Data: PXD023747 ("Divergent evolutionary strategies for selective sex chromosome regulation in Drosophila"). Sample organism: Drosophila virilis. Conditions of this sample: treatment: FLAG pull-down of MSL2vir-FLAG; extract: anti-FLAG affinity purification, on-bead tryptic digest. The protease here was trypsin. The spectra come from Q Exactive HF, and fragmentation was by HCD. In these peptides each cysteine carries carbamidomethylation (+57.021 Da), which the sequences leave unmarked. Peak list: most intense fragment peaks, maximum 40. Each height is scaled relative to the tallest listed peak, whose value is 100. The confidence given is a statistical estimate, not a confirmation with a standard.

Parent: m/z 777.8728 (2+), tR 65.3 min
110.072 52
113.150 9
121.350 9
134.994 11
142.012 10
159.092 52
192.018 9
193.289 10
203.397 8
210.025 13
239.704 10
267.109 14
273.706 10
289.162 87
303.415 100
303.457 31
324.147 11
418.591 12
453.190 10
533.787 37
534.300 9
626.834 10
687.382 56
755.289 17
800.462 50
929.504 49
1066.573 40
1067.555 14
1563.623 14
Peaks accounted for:
- y2, 289.162
- y6, 687.382
- y7, 800.462
- y8, 929.504
- y9, 1066.573
- y9++, 533.787
- y10++, 626.834
- b5, 755.289
- internal HE, 267.109
- internal WH, 324.147
- internal EWH, 453.190
- H immonium, 110.072
- W immonium, 159.092
Match: (+42.01)-MEWHEIGLIDNR, probability 99%
Molecular formula: C68H103N19O21S
Theoretical neutral mass: 1553.7297 Da
Error: +0.9 ppm
Backbone bonds with an ion: 6 of 11
Protein match: ELYS-like domain-containing protein (Dvir\GJ15958, B4MAQ3)
Protein positions: 1-12
Protein's organism: Drosophila virilis
Precursor neutral mass: 1553.731 Da